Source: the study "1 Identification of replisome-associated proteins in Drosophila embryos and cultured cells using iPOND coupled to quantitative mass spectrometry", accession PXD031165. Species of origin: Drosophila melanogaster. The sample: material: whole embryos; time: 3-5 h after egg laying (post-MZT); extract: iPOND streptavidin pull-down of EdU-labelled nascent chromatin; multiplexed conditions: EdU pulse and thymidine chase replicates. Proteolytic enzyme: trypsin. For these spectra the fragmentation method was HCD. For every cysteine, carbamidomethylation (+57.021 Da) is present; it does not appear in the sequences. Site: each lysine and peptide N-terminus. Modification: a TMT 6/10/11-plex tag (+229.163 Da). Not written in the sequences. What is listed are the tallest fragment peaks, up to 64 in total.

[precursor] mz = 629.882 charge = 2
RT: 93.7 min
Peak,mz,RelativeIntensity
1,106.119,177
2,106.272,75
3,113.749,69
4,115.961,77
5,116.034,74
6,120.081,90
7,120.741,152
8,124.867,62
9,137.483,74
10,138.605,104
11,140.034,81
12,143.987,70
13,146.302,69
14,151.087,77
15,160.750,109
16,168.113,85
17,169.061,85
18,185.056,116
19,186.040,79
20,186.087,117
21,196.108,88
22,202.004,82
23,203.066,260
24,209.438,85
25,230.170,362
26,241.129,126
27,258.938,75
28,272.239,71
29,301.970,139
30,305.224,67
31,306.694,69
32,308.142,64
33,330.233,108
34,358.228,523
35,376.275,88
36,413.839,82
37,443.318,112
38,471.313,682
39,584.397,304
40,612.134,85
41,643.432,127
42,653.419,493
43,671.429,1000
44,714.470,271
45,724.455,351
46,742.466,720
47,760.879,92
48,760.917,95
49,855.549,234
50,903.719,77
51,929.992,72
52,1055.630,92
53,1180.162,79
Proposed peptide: QLLSAIIANS (very high, 99%)
Formula: C53[13C]4H100N13[15N]O17
Theoretical neutral mass: 1257.7495 Da
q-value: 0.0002
Neutral mass: 1257.749 Da
Stretches of unproven order: I7-S10
Assigned peaks: internal-AN = 186.087, y2-NH3 = 203.066, whole tag = 230.170, a1 = 330.233, b1 = 358.228, a2 = 443.318, b2 = 471.313, b3 = 584.397, a4 = 643.432, b4-H2O = 653.419, b4 = 671.429, a5 = 714.470, b5-H2O = 724.455, b5 = 742.466, b6 = 855.549